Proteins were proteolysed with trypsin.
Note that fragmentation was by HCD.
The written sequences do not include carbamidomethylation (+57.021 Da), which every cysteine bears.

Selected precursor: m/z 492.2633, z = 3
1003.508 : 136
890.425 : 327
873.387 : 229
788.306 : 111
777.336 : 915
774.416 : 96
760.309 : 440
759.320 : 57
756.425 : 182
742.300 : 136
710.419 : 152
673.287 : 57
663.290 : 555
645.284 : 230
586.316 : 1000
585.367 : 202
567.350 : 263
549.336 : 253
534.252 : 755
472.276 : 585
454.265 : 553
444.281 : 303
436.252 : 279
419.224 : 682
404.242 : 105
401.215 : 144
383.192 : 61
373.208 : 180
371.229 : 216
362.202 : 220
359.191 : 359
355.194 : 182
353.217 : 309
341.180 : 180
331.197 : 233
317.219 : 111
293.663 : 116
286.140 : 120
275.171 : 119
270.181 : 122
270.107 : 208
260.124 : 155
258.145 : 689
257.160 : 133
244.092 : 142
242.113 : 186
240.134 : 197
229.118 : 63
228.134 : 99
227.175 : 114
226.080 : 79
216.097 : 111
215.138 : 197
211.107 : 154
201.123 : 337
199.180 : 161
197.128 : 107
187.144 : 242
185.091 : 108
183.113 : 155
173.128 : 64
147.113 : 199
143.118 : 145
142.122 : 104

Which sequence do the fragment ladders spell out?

Neutral precursor mass: 1473.768 Da, from m/z 492.2633 at charge 3+.

Beginning at water plus a proton (19.018), read the y ions from the C-terminus:
y1 147.113: +128.095 = K
y2 275.171: +128.058 = Q
y3 362.202: +87.031 = S
y4 419.224: +57.022 = G
y5 534.252: +115.028 = D
y6 663.290: +129.038 = E
y7 777.336: +114.046 = N
y8 890.425: +113.089 = L/I
y9 1003.508: +113.083 = L/I
The whole peptide (MH+) lies 471.27 above the last y ion, matching a gap, left open

b fragments, read from the N-terminus, starting with one proton (1.007):
b2 215.138: +214.131 = possibly L/I + T (order not shown)
b4 373.208: +158.070 = possibly A + S, or G + T (order not shown)
b5 472.276: +99.068 = V
b6 585.367: +113.091 = L/I

Combined: <gap 214.131><gap 158.070>VLLNEDGSQK. These steps give only the mass of each gap. Mass does not tell L from I, so L stands for either.

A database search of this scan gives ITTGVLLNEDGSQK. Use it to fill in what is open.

214.131 = IT (calculated 214.132)
158.070 = TG (calculated 158.069)
The whole peptide comes to 1473.767 Da, against 1473.768 measured.

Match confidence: 99%
Interpreted peaks: y1 +K 147.113, y2 +Q 275.171, y3 +S 362.202, y4 +G 419.224, y5 +D 534.252, y6 +E 663.290, y7 +N 777.336, y8 +L 890.425, y9 +L 1003.508, b2 +IT 215.138, b4 +TG 373.208, b5 +V 472.276, b6 +L 585.367, y2-H2O 257.160, y2-NH3 258.145, y4-H2O 401.215, y6-H2O 645.284, y7-H2O 759.320, y7-NH3 760.309, y8-NH3 873.387, b2-H2O 197.128, b4-H2O 355.194, b5-H2O 454.265, b6-H2O 567.350, a2 187.144, a5 444.281, internal-LL-CO 199.180, internal-SQ 216.097, internal-NE-H2O 226.080, internal-LL 227.175, internal-LN 228.134, internal-TTG-H2O 242.113, internal-NE 244.092, internal-TTG 260.124, internal-GVL 270.181, internal-TTGV 359.191, internal-TGVL 371.229